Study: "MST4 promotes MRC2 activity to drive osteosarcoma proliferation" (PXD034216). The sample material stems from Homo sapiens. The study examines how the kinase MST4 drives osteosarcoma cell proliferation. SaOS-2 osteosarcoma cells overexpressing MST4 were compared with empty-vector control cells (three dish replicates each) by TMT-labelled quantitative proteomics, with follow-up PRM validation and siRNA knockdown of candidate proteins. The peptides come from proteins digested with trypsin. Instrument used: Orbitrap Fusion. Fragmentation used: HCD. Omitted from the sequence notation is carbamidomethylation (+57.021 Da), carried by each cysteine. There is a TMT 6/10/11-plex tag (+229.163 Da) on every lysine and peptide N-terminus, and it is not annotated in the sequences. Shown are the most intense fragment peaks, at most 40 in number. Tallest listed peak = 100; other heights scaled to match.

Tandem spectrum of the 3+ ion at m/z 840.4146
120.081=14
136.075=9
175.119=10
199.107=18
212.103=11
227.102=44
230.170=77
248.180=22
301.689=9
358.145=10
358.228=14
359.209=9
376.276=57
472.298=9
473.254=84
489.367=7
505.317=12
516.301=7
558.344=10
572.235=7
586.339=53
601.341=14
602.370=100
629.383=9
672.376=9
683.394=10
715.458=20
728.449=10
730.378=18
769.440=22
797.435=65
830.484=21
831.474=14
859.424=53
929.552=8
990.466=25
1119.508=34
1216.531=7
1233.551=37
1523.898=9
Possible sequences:
1. EIEEEMENPEMVDLPEK: 0.99
Mods: only the fixed ones
Molecular formula: C102[13C]8H177N21[15N]2O39S2
Share of listed intensity explained: 63%
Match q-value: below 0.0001
Taxon: Homo sapiens
Precursor neutral mass: 2518.222 Da
Peak labels:
ion	m/z
internal PE-CO	199.107
internal NP	212.103
internal PE	227.102
intact tag	230.170
y3++	301.689
internal PEM	358.145
y4++	358.228
b1	359.209
y1	376.276
b2	472.298
y2	505.317
internal PEMVD	572.235
b3	601.341
y3	602.370
y4	715.458
b4	730.378
y5	830.484
b5	859.424
y6	929.552
b6	990.466
b7	1119.508
b8-NH3	1216.531
b8	1233.551